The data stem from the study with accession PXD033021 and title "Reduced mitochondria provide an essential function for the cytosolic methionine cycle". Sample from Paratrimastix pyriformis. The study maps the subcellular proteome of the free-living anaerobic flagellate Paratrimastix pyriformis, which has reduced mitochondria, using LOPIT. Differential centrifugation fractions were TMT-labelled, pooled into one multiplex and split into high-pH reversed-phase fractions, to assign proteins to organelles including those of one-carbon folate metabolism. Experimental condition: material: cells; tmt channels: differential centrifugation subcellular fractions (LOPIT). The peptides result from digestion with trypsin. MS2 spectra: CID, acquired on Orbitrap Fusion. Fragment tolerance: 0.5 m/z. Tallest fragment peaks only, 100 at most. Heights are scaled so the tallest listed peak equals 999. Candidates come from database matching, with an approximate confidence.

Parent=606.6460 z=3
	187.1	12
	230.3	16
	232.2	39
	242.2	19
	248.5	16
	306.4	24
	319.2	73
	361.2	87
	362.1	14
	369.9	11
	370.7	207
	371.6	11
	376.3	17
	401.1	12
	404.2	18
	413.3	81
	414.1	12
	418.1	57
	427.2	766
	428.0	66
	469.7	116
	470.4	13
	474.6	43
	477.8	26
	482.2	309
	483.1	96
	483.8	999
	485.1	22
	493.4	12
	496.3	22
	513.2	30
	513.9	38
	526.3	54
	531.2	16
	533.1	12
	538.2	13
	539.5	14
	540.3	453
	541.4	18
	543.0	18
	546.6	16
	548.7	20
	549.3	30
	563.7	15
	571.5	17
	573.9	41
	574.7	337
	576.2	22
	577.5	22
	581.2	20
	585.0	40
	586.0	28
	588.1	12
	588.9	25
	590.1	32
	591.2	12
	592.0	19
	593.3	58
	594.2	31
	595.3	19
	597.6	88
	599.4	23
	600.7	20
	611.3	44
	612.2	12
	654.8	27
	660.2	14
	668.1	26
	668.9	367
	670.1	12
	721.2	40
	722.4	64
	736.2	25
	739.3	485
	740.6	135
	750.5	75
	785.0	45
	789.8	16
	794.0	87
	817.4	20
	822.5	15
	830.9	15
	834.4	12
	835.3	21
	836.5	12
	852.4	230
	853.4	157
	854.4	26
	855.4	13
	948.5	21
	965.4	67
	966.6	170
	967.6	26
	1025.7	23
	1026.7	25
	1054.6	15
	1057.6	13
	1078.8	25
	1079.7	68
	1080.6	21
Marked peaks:
- y7²⁺ or b5²⁺, 427.2
- y6, 739.3
- b9²⁺, 668.9
- y4, 482.2
- y7, 852.4
- b6, 966.6
- y4 M+1, 483.1
- y6-H2O²⁺, 361.2
- b11²⁺, 794.0
- b10²⁺, 750.5
- y3, 319.2
- b7, 1079.7
- y8, 965.4
- y2, 232.2
- b6 M+1, 967.6
- b2, 496.3
- b7 M+1, 1080.6
Putative peptide: (+229.16)-EHDELLLQEYSGR [0.99]
Modifications: a TMT 6/10/11-plex tag on the N-terminus; Theoretical neutral mass: 1816.9158 Da; Share of listed intensity explained: 41%; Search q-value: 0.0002; From protein: non-specific serine/threonine protein kinase (PAPYR_3379, A0ABQ8UMF5); Protein positions: 308-320; Species: Paratrimastix pyriformis; Observed mass: 1816.916 Da